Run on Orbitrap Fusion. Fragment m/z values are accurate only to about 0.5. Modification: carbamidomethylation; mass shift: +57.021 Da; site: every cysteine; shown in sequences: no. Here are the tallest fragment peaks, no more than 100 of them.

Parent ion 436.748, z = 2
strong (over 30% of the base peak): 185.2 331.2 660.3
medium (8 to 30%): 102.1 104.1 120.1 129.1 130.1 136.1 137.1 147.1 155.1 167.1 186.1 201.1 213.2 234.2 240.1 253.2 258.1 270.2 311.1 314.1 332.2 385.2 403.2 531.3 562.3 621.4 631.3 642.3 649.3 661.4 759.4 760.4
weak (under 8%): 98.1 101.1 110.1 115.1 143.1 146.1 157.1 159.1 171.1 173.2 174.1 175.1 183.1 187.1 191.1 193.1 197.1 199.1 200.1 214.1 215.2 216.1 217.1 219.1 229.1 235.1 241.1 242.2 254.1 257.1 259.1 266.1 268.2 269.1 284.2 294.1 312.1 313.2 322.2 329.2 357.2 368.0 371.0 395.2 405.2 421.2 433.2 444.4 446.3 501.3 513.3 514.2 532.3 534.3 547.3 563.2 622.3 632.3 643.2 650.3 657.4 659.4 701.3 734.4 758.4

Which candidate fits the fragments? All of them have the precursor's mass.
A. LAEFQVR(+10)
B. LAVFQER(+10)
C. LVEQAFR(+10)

Which one? C, LVEQAFR(+10). Count the b and y ions that match: 4 for A, 4 for B and 8 for C.

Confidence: near certain, 99%
Peak labels: y2+ +FR(+10) 332.2; y3+ +A 403.2; y4+ +Q 531.3; y5+ +E 660.3; y6+ +V 759.4; b2+ +LV 213.2; y1-H2O+ 167.1; y3-H2O+ 385.2; y4-NH3+ 514.2; y5-H2O+ 642.3; y1+ or a2+ 185.2; y2-H2O+ or a3+ 314.1; immonium F 120.1; y4+ isotope 532.3; y5+ isotope 661.4; y6+ isotope 760.4